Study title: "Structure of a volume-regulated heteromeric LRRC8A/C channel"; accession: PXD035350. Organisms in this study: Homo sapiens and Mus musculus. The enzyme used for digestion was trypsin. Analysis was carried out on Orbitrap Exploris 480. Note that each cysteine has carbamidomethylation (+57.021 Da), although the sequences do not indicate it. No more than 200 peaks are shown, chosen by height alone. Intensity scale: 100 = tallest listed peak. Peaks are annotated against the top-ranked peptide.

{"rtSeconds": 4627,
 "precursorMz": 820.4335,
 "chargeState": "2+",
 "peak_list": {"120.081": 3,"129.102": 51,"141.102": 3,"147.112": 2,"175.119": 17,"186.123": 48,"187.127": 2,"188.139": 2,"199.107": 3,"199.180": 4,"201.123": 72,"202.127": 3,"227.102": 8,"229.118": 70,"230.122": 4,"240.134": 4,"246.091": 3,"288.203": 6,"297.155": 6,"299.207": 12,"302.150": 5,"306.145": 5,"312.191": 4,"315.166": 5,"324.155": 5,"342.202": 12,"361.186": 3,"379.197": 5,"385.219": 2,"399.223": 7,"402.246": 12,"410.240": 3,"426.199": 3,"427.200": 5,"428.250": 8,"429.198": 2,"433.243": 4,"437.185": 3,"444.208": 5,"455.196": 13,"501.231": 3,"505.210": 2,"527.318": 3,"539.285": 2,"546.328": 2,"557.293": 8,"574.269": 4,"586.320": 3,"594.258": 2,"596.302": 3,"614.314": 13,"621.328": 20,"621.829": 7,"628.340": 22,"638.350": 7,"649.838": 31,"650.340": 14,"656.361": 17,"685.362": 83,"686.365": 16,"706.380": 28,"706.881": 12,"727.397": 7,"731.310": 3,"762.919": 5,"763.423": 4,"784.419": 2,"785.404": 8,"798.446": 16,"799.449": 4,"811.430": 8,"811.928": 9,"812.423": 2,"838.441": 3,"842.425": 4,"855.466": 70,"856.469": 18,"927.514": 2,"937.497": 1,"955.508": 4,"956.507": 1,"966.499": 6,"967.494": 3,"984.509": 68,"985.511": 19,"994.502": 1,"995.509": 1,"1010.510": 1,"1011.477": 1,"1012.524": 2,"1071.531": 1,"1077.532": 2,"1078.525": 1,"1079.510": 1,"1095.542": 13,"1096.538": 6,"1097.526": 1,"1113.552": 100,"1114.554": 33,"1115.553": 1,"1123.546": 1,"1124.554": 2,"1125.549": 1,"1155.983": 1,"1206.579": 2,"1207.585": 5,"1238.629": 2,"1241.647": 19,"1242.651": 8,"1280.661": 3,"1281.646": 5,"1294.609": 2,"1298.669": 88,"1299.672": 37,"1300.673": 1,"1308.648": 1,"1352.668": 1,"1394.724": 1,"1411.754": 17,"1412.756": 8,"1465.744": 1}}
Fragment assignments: 1113.55 -> y(10); 1298.67 -> y(12); 685.36 -> y(6); 201.12 -> a(2); 855.47 -> y(8); 229.12 -> b(2); 984.51 -> y(9); 186.12 -> internal GK; 1299.67 -> y(12) iso1; 1114.55 -> y(10) iso1; 649.84 -> y(12)^2+; 706.38 -> y(13)^2+; 628.34 -> y(5); 621.33 -> y(11)^2+; 1241.65 -> y(11); 985.51 -> y(9) iso1; 856.47 -> y(8) iso1; 175.12 -> y(1); 1411.75 -> y(13); 656.36 -> b(6); 686.37 -> y(6) iso1; 798.45 -> y(7); 650.34 -> y(12)^2+ iso1; 1095.54 -> y(10)-H2O; 299.21 -> internal IGK; 706.88 -> y(13)^2+ iso1; 402.25 -> y(3); 342.20 -> b(3); 811.93 -> precursor-NH3^2+; 227.10 -> internal PE; 1412.76 -> y(13) iso1; 785.40 -> b(7); 1242.65 -> y(11) iso1; 811.43 -> precursor-H2O^2+; 428.25 -> internal IGKE; 638.35 -> b(6)-H2O; 621.83 -> y(11)^2+ iso1; 399.22 -> b(4); 1096.54 -> y(10)-H2O iso1; 297.16 -> internal GKE-H2O; 288.20 -> y(2); 966.50 -> y(9)-H2O; 444.21 -> internal GKEE; 315.17 -> internal GKE; 1281.65 -> y(12)-NH3; 762.92 -> y(14)^2+; 799.45 -> y(7) iso1; 763.42 -> y(14)^2+ iso1; 955.51 -> b(9); 842.43 -> b(8); 230.12 -> b(2) iso1; 1280.66 -> y(12)-H2O; 199.11 -> internal PE-CO; 527.32 -> b(5); 967.49 -> y(9)-H2O iso1; 202.13 -> a(2) iso1; 838.44 -> y(8)-NH3; 385.22 -> y(3)-NH3; 927.51 -> a(9); 187.13 -> internal GK iso1; 429.20 -> internal EEGI; 1238.63 -> b(12); 1012.52 -> b(10); 812.42 -> precursor-NH3^2+ iso1; 956.51 -> b(9) iso1; 1115.55 -> y(10) iso2; 937.50 -> b(9)-H2O; 1300.67 -> y(12) iso2; 1394.72 -> y(13)-NH3; 1352.67 -> b(13); 1465.74 -> b(14)
Interpretation: DIIGKEEGIGPENLR (prob. 99%)
Monoisotopic mass: 1638.8577 Da | Share of listed intensity explained: 85% | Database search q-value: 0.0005 | Source protein: Acetyl-CoA carboxylase 1 (ACACA, Q13085) | Residues: 1784-1798 | Organism: Homo sapiens | Neutral mass: 1638.852 Da | Termini: one end was not made by the enzyme | Order not shown by the fragments: P11-E12